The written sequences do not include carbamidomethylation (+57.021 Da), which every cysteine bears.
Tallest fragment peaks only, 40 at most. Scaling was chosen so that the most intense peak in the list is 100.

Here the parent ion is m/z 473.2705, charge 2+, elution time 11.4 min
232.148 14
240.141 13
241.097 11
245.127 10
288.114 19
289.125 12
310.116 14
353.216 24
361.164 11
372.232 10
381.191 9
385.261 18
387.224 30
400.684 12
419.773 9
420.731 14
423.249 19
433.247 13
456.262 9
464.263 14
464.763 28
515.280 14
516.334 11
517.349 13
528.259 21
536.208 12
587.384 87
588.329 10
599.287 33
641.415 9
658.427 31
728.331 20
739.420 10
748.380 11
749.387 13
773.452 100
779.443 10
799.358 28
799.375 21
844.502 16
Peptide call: TADAALQKK (near certain, 98%)
Mods: none
Calculated mass: 944.5291 Da
Error: -2.8 ppm
From protein: Uncharacterized protein (CCNA_02026, A0A0H3CAX9)
Location: 2-10
Precursor neutral mass: 944.526 Da
Assignments:
ion	m/z
b3	288.114
y7^2	387.224
p-H2O^2	464.263
p-NH3^2	464.763
y5	587.384
y6	658.427
y7	773.452
y8	844.502

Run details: Sample from Caulobacter vibrioides NA1000. Recorded for this sample: strain: NA1000; material: whole cells. The sample was digested using trypsin. The mass spectrometer used for acquisition was timsTOF Pro.